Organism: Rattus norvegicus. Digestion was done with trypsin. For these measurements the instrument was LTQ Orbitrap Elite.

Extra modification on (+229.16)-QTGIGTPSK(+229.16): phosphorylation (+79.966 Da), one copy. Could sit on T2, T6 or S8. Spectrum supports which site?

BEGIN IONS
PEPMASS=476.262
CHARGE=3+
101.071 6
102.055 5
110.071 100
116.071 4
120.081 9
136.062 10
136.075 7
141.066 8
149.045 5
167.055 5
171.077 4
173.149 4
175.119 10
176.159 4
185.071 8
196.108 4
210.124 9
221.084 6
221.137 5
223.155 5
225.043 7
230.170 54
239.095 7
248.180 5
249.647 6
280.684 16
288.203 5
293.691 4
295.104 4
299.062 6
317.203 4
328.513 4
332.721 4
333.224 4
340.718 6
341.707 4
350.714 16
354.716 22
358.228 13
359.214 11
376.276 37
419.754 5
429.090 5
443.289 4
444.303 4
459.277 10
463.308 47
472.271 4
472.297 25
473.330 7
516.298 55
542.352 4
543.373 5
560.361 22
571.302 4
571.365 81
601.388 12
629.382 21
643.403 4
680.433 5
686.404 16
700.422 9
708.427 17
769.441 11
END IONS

With the modification at T6, the peptide reads (+229.16)-QTGIGT(+79.97)PSK(+229.16). Modification at T6 explains y3++ at 280.684, y2+ at 463.308 and y3+ at 560.361; modification at S8 does not. T6 accounts for b3+ at 516.298, b4+ at 629.382 and b5+ at 686.404, which T2 cannot do.

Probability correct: 0.99
Assignments: 376.276 [y1+], 463.308 [y2+], 560.361 [y3+], 280.684 [y3++], 358.228 [b1+], 459.277 [b2+], 516.298 [b3+], 629.382 [b4+], 686.404 [b5+], 223.155 [y2-H2O++], 542.352 [y3-H2O+], 643.403 [y4-H3PO4+], 700.422 [y5-H3PO4+], 350.714 [y5-H3PO4++], 769.441 [b6-H3PO4+], 601.388 [a4+], 101.071 [imm. Q], 230.170 [whole tag]